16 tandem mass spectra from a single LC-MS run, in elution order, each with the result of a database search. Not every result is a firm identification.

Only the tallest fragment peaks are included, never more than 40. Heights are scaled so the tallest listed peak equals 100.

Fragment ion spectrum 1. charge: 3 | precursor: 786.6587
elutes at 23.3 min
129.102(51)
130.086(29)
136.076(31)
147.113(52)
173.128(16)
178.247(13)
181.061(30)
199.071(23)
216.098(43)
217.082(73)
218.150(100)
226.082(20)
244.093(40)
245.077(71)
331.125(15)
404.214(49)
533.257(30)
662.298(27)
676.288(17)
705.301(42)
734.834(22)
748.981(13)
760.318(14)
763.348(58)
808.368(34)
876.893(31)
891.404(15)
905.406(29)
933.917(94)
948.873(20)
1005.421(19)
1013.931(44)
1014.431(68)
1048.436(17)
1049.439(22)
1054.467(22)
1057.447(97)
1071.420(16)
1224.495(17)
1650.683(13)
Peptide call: N[Deamidated]ESC[Carbamidomethyl]GGHFREEYQTEEGEAK (65%); else NESC[Carbamidomethyl]GGHFREEYQTEEGEAK picked at isotope +1 (35%)
A deamidated peptide is hard to tell from a heavier isotope of the unmodified one.
Peak annotations for the first candidate:
y1-H2O+: 129.102
y1-NH3+: 130.086
immonium Y: 136.076
y1+: 147.113
a2+: 217.082
y2+: 218.150
b2+: 245.077
y4+: 404.214
y5+: 533.257
y6+: 662.298
y17+++: 676.288
y18+++: 705.301
y12++: 734.834
y7+: 763.348
y13++: 808.368
y14++: 876.893
y8+: 891.404
y15++: 905.406
y16++: 933.917
y17-NH3++: 1005.421
y17++: 1013.931
y17++ iso1: 1014.431
y18-H2O++: 1048.436
y9+: 1054.467
y18++: 1057.447

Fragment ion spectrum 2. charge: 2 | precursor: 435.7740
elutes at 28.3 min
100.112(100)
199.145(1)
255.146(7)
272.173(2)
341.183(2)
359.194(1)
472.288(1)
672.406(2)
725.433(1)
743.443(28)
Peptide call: SVIVLSPR (65%); else another sequence or form (35%)
Peak annotations:
y2-NH3+: 255.146
y2+: 272.173
y4+: 472.288

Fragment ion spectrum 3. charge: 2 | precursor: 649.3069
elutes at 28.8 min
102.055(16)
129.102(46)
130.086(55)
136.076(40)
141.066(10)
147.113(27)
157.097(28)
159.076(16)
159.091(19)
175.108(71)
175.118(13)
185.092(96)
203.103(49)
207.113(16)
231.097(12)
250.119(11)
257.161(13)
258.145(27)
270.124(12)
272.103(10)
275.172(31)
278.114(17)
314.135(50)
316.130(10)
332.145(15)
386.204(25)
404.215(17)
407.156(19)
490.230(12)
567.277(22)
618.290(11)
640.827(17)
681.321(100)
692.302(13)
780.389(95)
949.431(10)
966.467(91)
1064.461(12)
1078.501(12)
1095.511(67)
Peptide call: TTEWVNYEQK (99%)
Peak annotations:
immonium E: 102.055
y1-H2O+: 129.102
y1-NH3+: 130.086
immonium Y: 136.076
y1+: 147.113
immonium W: 159.091
a2+: 175.108
b2-H2O+: 185.092
b2+: 203.103
int TE: 231.097
int NY-CO: 250.119
y2-H2O+: 257.161
y2-NH3+: 258.145
y2+: 275.172
int NY: 278.114
b3-H2O+: 314.135
int EW: 316.130
b3+: 332.145
y3-H2O+: 386.204
y3+: 404.215
int NYE: 407.156
y4+: 567.277
y5+: 681.321
y6+: 780.389
y7+: 966.467
y8+: 1095.511

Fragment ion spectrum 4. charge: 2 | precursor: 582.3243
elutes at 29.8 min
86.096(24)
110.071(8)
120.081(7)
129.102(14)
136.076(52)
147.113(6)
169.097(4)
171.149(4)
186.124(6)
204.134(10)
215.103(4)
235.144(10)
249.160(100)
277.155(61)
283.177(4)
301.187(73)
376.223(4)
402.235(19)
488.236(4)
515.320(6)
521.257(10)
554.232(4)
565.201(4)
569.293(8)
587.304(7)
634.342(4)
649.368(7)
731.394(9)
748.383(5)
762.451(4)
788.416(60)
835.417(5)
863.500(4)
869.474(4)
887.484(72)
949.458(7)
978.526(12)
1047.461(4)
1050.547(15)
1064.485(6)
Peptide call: IYVGSEITPGK (90%)
Peak annotations:
immonium L/I: 86.096
y1-H2O+: 129.102
immonium Y: 136.076
y1+: 147.113
y2-H2O+: 186.124
y2+: 204.134
a2+: 249.160
b2+: 277.155
y3-H2O+: 283.177
y3+: 301.187
b3+: 376.223
y4+: 402.235
y5+: 515.320
y7+: 731.394
y8+: 788.416
y9-H2O+: 869.474
y9+: 887.484
y10+: 1050.547

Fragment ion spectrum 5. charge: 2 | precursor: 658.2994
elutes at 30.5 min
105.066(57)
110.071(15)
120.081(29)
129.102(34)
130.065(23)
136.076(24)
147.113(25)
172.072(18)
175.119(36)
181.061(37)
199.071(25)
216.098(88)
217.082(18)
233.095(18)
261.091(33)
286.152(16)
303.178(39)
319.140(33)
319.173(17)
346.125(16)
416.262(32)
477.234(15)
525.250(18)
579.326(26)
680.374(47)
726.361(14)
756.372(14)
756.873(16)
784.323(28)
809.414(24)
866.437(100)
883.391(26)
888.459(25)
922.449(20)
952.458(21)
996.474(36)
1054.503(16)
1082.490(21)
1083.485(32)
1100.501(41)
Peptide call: METPEAM[Oxidation]IYGR picked at isotope +2 (60%); else another sequence or form (40%)
Peak annotations:
immonium Y: 136.076
y1+: 175.119
a2+: 233.095
b2+: 261.091
y6+: 726.361
y8-CH4SO+: 888.459
y8+: 952.458

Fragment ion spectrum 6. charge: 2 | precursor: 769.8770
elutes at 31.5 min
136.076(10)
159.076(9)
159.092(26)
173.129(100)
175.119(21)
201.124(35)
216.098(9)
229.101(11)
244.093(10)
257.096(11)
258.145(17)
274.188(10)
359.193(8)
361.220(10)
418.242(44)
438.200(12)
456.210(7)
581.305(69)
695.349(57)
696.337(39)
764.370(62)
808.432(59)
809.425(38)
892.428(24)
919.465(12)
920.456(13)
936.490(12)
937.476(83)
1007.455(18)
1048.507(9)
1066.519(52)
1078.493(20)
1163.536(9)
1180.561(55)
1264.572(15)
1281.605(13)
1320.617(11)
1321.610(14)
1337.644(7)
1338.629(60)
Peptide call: SLGTNEQLN[Deamidated]YGSVR (60%); else SLGTNEQ[Deamidated]LNYGSVR (40%)
The peaks do not settle the modification site.
Peak annotations for the first candidate:
immonium Y: 136.076
int GT: 159.076
a2+: 173.129
y1+: 175.119
b2+: 201.124
int TN: 216.098
int NE: 244.093
b3+: 258.145
y2+: 274.188
b4+: 359.193
y3+: 361.220
y4+: 418.242
b5-NH3+: 456.210
y5+: 581.305
y6+: 696.337
y7+: 809.425
y8-H2O+: 919.465
y8-NH3+: 920.456
y8+: 937.476
y9-H2O+: 1048.507
y9+: 1066.519
y10-NH3+: 1163.536
y10+: 1180.561
y11-NH3+: 1264.572
y11+: 1281.605
y12-H2O+: 1320.617
y12-NH3+: 1321.610
y12+: 1338.629

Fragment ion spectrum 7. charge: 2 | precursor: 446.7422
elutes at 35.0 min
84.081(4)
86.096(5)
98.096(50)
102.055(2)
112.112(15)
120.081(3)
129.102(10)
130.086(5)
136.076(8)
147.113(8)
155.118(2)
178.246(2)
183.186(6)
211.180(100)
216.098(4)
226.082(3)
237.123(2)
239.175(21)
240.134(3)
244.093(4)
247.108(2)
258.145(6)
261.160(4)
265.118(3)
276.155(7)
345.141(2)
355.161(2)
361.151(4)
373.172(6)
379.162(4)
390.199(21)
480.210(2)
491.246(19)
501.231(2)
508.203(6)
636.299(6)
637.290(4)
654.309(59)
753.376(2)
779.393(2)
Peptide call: [Delta:H(2)C(2)]-LVYTNEK (80%); else another sequence or form (20%)
Peak annotations:
immonium K-NH3: 84.081
immonium L/I: 86.096
immonium E: 102.055
a1+: 112.112
y1-H2O+: 129.102
y1-NH3+: 130.086
immonium Y: 136.076
y1+: 147.113
a2+: 211.180
int TN: 216.098
int NE-H2O: 226.082
y4-H2O++: 237.123
b2+: 239.175
int NE: 244.093
int YT-H2O: 247.108
y2-H2O+: 258.145
int YT: 265.118
y2+: 276.155
int TNE: 345.141
int YTN-H2O: 361.151
y3-NH3+: 373.172
int YTN: 379.162
y3+: 390.199
y4+: 491.246
int YTNE: 508.203
y5-H2O+: 636.299
y5+: 654.309
y6+: 753.376

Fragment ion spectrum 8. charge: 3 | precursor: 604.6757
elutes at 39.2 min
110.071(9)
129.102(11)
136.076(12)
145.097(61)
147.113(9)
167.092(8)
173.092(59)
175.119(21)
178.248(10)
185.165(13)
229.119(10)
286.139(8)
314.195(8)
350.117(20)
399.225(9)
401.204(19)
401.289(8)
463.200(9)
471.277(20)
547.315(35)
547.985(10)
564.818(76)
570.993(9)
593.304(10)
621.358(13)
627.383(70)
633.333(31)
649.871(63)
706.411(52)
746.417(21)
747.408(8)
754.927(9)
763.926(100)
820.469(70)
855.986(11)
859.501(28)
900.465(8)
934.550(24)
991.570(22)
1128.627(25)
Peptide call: no peptide assigned

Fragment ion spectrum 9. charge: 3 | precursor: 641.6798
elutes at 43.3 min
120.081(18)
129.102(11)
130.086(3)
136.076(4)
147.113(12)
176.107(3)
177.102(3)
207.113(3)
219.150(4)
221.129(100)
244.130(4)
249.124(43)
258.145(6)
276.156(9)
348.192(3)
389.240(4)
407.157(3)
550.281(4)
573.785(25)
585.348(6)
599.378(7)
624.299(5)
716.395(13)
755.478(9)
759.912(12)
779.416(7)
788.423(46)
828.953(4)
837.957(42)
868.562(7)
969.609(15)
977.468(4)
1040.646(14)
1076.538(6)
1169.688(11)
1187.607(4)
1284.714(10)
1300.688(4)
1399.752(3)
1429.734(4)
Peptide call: TFVGSFDEATIRPLIEK (99%)
Peak annotations:
immonium F: 120.081
y1-H2O+: 129.102
y1-NH3+: 130.086
y1+: 147.113
a2+: 221.129
int VGS: 244.130
b2+: 249.124
y2-H2O+: 258.145
y2+: 276.156
b3+: 348.192
y3+: 389.240
int GSFD: 407.157
y10++: 585.348
y5+: 599.378
y12++: 716.395
y6+: 755.478
y13++: 759.912
y14-H2O++: 779.416
y14++: 788.423
y15-H2O++: 828.953
y15++: 837.957
y7+: 868.562
y8+: 969.609
y9+: 1040.646
y10+: 1169.688
y11+: 1284.714

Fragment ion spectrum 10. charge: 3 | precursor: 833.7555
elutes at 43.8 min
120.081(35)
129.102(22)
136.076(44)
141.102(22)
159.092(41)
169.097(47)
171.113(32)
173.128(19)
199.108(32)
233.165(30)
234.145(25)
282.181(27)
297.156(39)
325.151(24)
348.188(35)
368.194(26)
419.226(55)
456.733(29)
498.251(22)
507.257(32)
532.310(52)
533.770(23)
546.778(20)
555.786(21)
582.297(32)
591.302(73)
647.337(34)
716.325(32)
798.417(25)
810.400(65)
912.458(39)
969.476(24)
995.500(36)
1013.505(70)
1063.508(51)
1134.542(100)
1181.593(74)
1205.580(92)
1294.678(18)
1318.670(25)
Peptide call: TPTTFHLNTPALAAN[Ammonia-loss]GVYDLANSK (70%); else another sequence or form (30%)
Peak annotations:
immonium F: 120.081
y1-H2O+: 129.102
immonium Y: 136.076
int PA-CO: 141.102
int PA: 169.097
a2+: 171.113
b2+: 199.108
y2+: 234.145
int PAL: 282.181
int AN[Ammonia-loss]GV: 325.151
y3+: 348.188
y4+: 419.226
b8++: 456.733
b9-H2O++: 498.251
b9++: 507.257
y5+: 532.310
b10-H2O++: 546.778
b10++: 555.786
b11-H2O++: 582.297
b11++: 591.302
y6+: 647.337
b7+: 798.417
y7+: 810.400
b8+: 912.458
b9-H2O+: 995.500
b9+: 1013.505
y10+: 1063.508
y11+: 1134.542
b11+: 1181.593
y12+: 1205.580
b12+: 1294.678
y13+: 1318.670

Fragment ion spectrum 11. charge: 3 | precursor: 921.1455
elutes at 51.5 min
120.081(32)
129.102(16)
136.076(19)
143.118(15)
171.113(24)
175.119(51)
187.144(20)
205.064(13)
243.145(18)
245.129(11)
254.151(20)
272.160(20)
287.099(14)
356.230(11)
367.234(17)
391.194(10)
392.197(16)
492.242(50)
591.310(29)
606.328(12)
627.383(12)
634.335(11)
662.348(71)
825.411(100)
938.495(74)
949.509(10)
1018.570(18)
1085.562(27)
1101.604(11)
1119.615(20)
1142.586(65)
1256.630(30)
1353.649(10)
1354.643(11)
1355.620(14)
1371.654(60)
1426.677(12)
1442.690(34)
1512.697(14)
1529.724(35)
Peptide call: VATINKPFFTLSAN[Deamidated]NGFLYAVTTDR (85%); else VATINKPFFTLSANN[Deamidated]GFLYAVTTDR (15%)
The peaks do not settle the modification site.
Peak annotations for the first candidate:
immonium F: 120.081
immonium Y: 136.076
a2+: 143.118
b2+: 171.113
y1+: 175.119
int NK: 243.145
int PF: 245.129
b3-H2O+: 254.151
b3+: 272.160
int N[Deamidated]NG: 287.099
int INK: 356.230
b4-H2O+: 367.234
y3+: 391.194
int PFF: 392.197
y4+: 492.242
y5+: 591.310
int PFFTL: 606.328
b6+: 627.383
y6+: 662.348
y7+: 825.411
y8+: 938.495
b9+: 1018.570
y9+: 1085.562
b10-H2O+: 1101.604
b10+: 1119.615
y10+: 1142.586
y11+: 1256.630
y12-H2O+: 1353.649
y12-H2O+ iso1: 1354.643
y12+: 1371.654
y13+: 1442.690
y14-NH3+: 1512.697
y14+: 1529.724

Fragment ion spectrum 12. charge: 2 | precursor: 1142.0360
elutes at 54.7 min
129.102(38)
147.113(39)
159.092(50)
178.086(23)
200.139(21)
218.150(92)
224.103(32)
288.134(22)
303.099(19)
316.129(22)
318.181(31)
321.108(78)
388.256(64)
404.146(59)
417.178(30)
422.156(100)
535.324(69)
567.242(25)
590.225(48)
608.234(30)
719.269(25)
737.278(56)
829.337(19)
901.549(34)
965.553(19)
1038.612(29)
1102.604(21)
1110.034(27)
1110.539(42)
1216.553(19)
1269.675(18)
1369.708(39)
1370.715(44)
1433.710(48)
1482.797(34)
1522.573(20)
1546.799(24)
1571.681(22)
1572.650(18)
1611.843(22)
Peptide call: [Acetyl]-YDTWELTDDHGM[Oxidation]LIFGIAK (90%)
Peak annotations:
y1-H2O+: 129.102
y1+: 147.113
immonium W: 159.092
a1+: 178.086
y2-H2O+: 200.139
y2+: 218.150
int TW: 288.134
b2-H2O+: 303.099
int WE: 316.129
int IFG: 318.181
b2+: 321.108
y4+: 388.256
b3-H2O+: 404.146
int TWE: 417.178
b3+: 422.156
y5+: 535.324
b4-H2O+: 590.225
b4+: 608.234
b5-H2O+: 719.269
b5+: 737.278
y9-CH4SO+: 901.549
y9+: 965.553
y10-CH4SO+: 1038.612
y10+: 1102.604
p-CH4SO++: 1110.034
p-CH4SO++ iso1: 1110.539
y13-CH4SO+: 1369.708
y13-CH4SO+ iso1: 1370.715
y13+: 1433.710
y14-CH4SO+: 1482.797
b12+: 1522.573
y14+: 1546.799
y15-CH4SO+: 1611.843

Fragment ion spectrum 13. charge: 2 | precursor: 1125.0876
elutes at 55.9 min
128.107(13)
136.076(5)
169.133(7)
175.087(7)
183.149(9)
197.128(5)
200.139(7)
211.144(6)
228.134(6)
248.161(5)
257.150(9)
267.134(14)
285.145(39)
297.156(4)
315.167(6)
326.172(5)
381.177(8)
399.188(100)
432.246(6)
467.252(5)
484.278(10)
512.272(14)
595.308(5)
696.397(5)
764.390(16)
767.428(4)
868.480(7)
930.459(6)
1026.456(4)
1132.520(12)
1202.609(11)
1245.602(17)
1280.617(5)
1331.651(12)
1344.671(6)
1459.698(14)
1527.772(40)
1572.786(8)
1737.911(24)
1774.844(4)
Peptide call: [Acetyl]-LENIPIPVEGNYTATFTVTK (85%); else another sequence or form (15%)
Peak annotations:
a1+: 128.107
immonium Y: 136.076
int PV-CO: 169.133
int IP-CO: 183.149
int PV: 197.128
int NI-CO: 200.139
int IP: 211.144
int NI: 228.134
y2+: 248.161
a2+: 257.150
b2-H2O+: 267.134
b2+: 285.145
int PVE: 326.172
b3-H2O+: 381.177
b3+: 399.188
a4+: 484.278
b4+: 512.272
y6+: 696.397
y14++: 764.390
y7+: 767.428
y8+: 868.480
y11+: 1202.609
y12+: 1331.651
y14+: 1527.772
y16+: 1737.911

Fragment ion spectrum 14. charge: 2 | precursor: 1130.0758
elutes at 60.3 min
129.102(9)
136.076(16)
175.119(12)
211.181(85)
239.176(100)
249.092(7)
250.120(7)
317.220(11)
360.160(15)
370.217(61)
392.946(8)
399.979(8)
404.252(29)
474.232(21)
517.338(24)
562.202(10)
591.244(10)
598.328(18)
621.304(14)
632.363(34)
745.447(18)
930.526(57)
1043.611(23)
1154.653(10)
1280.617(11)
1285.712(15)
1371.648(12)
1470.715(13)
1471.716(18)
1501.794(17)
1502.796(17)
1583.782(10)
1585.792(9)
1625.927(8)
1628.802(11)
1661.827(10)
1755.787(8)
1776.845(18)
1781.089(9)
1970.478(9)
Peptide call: [Delta:H(2)C(2)]-LVMLDC[Carbamidomethyl]SENQLGQLDLSGLK (85%); else another sequence or form (15%)
Peak annotations:
y1-H2O+: 129.102
a2+: 211.181
b2+: 239.176
y3+: 317.220
int MLD: 360.160
b3+: 370.217
y4+: 404.252
y5+: 517.338
b5+: 598.328
y6+: 632.363
y7+: 745.447
y9+: 930.526
y10+: 1043.611
y11-NH3+: 1154.653
y12+: 1285.712
y14+: 1501.794
y14+ iso1: 1502.796
y15+: 1661.827
y16+: 1776.845

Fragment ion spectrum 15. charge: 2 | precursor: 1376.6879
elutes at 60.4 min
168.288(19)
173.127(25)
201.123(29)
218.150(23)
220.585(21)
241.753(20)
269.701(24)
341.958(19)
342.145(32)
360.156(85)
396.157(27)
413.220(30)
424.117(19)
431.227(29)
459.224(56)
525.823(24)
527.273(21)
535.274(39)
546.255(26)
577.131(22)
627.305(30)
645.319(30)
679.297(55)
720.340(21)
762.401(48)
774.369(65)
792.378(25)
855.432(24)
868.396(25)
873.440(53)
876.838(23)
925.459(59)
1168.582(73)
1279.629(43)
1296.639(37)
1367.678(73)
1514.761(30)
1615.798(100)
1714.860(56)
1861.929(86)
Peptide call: EFTVSDLVFVTFAQGK[Carboxymethyl]YNLTSEAK (75%); else another sequence or form (25%)
Peak annotations:
y2-NH3+: 201.123
y2+: 218.150
b3-H2O+: 360.156
b4-H2O+: 459.224
y5+: 535.274
b5-H2O+: 546.255
b6+: 679.297
y7+: 762.401
b7-H2O+: 774.369
b7+: 792.378
b8-H2O+: 873.440
y8+: 925.459
y10+: 1168.582
y11-NH3+: 1279.629
y11+: 1296.639
y12+: 1367.678
y13+: 1514.761
y14+: 1615.798
y15+: 1714.860
y16+: 1861.929

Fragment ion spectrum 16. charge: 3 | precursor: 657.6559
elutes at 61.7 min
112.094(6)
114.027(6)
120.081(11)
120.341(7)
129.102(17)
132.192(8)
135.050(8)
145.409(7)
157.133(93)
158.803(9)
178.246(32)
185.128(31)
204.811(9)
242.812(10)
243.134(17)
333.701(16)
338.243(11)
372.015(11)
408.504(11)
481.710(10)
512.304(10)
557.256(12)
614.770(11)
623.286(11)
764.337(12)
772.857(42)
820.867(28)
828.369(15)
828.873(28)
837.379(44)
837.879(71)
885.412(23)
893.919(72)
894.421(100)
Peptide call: unassigned

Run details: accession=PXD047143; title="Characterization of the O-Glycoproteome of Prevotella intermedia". This sample is of Prevotella intermedia ATCC 25611 = DSM 20706 origin. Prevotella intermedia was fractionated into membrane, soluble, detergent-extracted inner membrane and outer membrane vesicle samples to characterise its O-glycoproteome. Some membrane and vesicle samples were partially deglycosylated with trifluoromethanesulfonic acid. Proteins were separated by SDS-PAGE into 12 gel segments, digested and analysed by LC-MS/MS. Sample conditions: strain: ATCC 25611. Protease for the digest: trypsin. Data were collected on Orbitrap Fusion Lumos.